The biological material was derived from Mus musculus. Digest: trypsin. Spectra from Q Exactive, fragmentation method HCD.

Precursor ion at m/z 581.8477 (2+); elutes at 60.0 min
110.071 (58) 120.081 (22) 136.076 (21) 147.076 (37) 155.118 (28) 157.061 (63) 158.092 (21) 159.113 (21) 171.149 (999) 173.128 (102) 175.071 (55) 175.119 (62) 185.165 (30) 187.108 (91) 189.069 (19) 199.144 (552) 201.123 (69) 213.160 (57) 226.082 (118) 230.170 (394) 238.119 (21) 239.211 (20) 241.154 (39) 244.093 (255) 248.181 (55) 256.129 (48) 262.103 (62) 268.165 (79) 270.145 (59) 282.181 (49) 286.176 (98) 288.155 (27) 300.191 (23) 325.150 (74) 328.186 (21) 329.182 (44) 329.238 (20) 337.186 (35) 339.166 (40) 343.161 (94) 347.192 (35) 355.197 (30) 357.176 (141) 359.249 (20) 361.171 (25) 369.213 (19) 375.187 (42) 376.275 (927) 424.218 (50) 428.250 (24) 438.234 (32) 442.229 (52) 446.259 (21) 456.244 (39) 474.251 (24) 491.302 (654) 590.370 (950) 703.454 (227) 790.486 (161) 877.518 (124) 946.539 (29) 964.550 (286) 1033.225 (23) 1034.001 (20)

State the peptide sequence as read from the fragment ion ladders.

A precursor at m/z 581.8477 with charge 2+ means a neutral mass of 1161.681 Da.

Here is the y series, read from the C-terminus and starting from water plus a proton (19.018):
y1 376.275: +357.257 = K(+229.16)
y2 491.302: +115.027 = D
y3 590.370: +99.068 = V
y4 703.454: +113.084 = L/I
y5 790.486: +87.032 = S
y6 877.518: +87.032 = S
y7 964.550: +87.032 = S
Last y ion to whole peptide (MH+): 198.14 = tentatively V + V

b series, reading in from the N-terminus, initial value a proton (1.007):
b2 199.144: +198.137 = tentatively V + V
b3 286.176: +87.032 = S

Result: <198.137>SSSLVDK(+229.16), incomplete where a mass is shown. I and L are not distinguished.

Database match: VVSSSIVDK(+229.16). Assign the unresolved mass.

198.137 Da is VV, whose residues add up to 198.137.
The whole peptide comes to 1161.681 Da, against 1161.681 measured.

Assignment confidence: confident, 99%
Identified fragments:
y1 376.28
y2 491.30
y3 590.37
y4 703.45
y5 790.49
y6 877.52
y7 964.55
b2 199.14
b3 286.18
y1-NH3 359.25
y7-H2O 946.54
b3-H2O 268.17
b4-H2O 355.20
b5-H2O 442.23
a2 171.15
int(SS-CO) 147.08
int(SS-H2O) 157.06
int(VS-CO) 159.11
int(SI-CO) 173.13
int(SS) 175.07
int(IV-CO) 185.17
int(VS) 187.11
int(SI) 201.12
int(IV) 213.16
int(SSS-H2O) 244.09
int(SSS) 262.10
int(SSI-H2O) 270.15
int(SIV-H2O) 282.18
int(SSI) 288.16
int(SIV) 300.19
int(IVD) 328.19
int(VSSS) 361.17
int(SSSI) 375.19
whole tag 230.17